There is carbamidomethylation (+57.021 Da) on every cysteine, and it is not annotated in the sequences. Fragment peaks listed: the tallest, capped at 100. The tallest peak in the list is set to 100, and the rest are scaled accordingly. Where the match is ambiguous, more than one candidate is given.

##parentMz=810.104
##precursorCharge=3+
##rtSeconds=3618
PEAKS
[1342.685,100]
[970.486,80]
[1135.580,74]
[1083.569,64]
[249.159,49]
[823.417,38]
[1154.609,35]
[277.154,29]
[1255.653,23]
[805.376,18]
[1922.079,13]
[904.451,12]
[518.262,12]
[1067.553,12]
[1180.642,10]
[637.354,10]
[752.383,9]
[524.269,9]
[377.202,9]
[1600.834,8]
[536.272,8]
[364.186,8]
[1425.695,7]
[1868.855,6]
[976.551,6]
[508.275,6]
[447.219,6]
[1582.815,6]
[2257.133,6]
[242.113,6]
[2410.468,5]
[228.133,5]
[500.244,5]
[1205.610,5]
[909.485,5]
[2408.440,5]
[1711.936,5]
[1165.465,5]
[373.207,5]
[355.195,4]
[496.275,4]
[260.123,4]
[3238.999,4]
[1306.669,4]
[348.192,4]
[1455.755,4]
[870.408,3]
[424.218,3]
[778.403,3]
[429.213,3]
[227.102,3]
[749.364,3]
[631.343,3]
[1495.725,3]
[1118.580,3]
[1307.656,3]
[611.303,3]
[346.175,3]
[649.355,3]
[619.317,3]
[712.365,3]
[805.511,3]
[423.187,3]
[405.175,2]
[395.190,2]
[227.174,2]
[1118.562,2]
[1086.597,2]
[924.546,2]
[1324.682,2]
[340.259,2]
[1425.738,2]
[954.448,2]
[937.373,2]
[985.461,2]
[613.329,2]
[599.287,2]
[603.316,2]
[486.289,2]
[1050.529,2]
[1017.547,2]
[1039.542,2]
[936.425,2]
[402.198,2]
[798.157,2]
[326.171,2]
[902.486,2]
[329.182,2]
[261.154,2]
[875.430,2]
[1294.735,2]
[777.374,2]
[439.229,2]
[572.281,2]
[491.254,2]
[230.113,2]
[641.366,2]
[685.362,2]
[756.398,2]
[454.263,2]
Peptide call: ILLLQNDPCLLPEVCLLYNK (confidence 90%)
Calculated monoisotopic mass: 2427.2906 Da | Share of listed intensity explained: 15% | Cleavages seen: 8 of 19 | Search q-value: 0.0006
What each peak is: 261.154 y2+ +NK | 424.218 y3+ +Y | 909.485 y7+ | 1135.580 y9+ +PE | 227.174 b2+ +IL | 340.259 b3+ +L | 1067.553 b9+ | 1180.642 b10+ +L | 1118.562 y9-NH3+ | 752.383 y12-H2O++ | 1600.834 y13-H2O+ | 1050.529 b9-NH3+

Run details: Affinity-purification mass spectrometry was used to map physical interactions between 26 SARS-CoV-2 proteins, used as baits, and human host proteins in cultured human cells, to find druggable host factors. Proteolysis was carried out with trypsin. The instrument was Q Exactive Plus.